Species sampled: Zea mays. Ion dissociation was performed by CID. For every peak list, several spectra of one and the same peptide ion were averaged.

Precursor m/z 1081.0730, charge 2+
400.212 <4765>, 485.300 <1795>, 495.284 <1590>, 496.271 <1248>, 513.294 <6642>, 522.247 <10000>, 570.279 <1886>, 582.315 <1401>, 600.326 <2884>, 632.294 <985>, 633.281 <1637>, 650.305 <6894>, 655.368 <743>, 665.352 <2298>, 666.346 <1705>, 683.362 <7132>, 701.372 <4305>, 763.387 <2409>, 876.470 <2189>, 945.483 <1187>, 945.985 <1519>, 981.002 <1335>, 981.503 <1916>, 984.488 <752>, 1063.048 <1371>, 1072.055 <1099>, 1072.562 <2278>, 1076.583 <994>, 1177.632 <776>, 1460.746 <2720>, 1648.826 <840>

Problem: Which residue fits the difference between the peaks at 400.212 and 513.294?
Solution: The two peaks differ by 113.082; this matches leucine or isoleucine (L/I), residue mass 113.084.

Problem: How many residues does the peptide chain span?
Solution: Residues: 20.

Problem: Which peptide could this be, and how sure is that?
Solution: SIAQISTPDATSLLIQPYDK [near certain]

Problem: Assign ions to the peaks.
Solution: b4 400.21, a5 485.30, b5-H2O 495.28, b5-NH3 496.27, b5 513.29, y4 522.25, b6-H2O 582.32, b6 600.33, y5-H2O 632.29, y5-NH3 633.28, y5 650.31, b7-H2O 683.36, b7 701.37, y6 763.39, y7 876.47, y17 2+ 945.48, y17 2+ M+1 945.99, y18 2+ 981.00, y18 2+ M+1 981.50, b10 984.49, precursor-H2O 2+ 1072.06, precursor-H2O 2+ M+1 1072.56, y9 1076.58, y10 1177.63, y13 1460.75, y15 1648.83

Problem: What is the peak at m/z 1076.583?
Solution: The identity of the m/z 1076.583 peak is y9: the last 9 residues (SLLIQPYDK), charge 1+.